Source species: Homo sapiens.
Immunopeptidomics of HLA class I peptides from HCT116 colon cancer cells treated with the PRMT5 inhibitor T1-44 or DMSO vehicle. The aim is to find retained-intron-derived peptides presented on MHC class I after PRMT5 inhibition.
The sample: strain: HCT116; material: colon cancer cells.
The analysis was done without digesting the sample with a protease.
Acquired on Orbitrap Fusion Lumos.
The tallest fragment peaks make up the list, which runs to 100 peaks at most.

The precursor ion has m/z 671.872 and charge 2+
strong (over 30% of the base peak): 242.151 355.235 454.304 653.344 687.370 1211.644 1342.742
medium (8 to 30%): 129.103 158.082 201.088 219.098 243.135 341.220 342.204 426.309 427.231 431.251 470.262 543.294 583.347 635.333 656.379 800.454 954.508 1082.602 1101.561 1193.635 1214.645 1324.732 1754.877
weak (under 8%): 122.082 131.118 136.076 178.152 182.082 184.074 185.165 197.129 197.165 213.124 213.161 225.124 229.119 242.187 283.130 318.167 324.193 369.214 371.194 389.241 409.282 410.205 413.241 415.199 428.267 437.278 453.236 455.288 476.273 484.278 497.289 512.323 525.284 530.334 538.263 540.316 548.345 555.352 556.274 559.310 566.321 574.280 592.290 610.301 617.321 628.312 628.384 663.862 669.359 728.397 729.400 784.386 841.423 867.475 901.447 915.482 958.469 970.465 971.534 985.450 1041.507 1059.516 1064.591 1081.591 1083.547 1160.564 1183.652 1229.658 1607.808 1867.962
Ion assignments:
b2: 242.19
y2-H2O: 243.14
y3: 389.24
internal LWD: 415.20
internal PNSK: 427.23
b3: 428.27
y4: 476.27
b4-H2O: 525.28
b4: 543.29
internal PNSKE: 556.27
a5: 628.38
b5: 656.38
y6-H2O: 669.36
y6: 687.37
y7: 800.45
b7: 867.48
y8: 915.48
b8: 954.51
b9-H2O: 1064.59
b9: 1082.60
y9-H2O: 1083.55
y9: 1101.56
a10: 1183.65
b10-H2O: 1193.64
b10: 1211.64
y10: 1214.65
precursor: 1342.74
Assignment: KLWDIPNSKEI
Estimated confidence: secure
Share of listed intensity explained: 33%
Protein's organism: Homo sapiens
Observed mass: 1341.729 Da
Residues whose order the peaks leave open: P6-N7